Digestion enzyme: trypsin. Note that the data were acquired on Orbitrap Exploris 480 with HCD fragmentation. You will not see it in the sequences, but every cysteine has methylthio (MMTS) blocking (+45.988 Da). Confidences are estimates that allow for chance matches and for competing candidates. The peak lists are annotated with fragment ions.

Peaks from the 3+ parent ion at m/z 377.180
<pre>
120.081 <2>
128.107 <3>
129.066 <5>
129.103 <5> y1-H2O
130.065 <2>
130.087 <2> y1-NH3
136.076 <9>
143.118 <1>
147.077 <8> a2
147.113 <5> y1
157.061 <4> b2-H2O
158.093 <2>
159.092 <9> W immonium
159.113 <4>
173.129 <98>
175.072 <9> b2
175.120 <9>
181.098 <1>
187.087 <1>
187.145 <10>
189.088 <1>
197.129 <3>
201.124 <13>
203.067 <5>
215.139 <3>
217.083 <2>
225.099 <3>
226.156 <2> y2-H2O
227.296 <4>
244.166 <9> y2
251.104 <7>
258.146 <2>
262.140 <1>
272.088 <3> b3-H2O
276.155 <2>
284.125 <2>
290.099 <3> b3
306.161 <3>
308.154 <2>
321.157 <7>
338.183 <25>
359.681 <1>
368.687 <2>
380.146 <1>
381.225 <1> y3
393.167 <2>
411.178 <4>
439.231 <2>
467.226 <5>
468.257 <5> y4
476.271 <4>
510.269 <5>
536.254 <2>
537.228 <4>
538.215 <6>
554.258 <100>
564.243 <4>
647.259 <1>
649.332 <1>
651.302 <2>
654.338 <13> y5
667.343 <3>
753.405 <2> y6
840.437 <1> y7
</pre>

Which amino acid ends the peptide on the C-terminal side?
K = lysine.

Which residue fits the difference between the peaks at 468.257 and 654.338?
The gap comes to 186.081. The residue that fits is tryptophan (W), residue mass 186.079.

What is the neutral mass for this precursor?
1128.518 Da, i.e. (m/z − 1.00728) × 3.

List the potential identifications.
SSDSVWSHPK
Estimated confidence: very high, 99%